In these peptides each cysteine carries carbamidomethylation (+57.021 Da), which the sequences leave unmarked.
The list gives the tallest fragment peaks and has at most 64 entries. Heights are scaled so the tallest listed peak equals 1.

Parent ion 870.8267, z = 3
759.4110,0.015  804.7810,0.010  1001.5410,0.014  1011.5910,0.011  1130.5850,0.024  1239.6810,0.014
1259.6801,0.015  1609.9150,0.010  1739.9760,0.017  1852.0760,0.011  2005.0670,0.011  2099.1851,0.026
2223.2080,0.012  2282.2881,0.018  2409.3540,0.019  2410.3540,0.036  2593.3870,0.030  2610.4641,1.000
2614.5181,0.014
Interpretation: TVQALKQEIEVLKEEIGNAQLEK
P(correct): 90%
Formula: C114H196N30O39 | Explained intensity: 86% | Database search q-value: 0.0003 | Organism: Mus musculus | Observed mass: 2609.458 Da
Peak labels: y7 at 759.4110, y9 +EI at 1001.5410, y10 +E at 1130.5850, y20 at 2282.2881, y21 +Q at 2410.3540, b9 at 1011.5910, b16 at 1852.0760, parent at 2610.4641

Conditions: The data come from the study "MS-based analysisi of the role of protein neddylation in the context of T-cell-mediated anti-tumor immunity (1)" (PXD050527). The sample comes from Mus musculus. Proteins resolved by SDS-PAGE (4-12% Bis-Tris), SYPRO Ruby stained; each lane reduced, alkylated and in-gel trypsin digested; peptides analysed by LC-MS/MS on a timsTOF Pro. Sample details: extract: SDS-PAGE lane, in-gel tryptic digest. Digestion was done with trypsin. Instrument used: timsTOF Pro.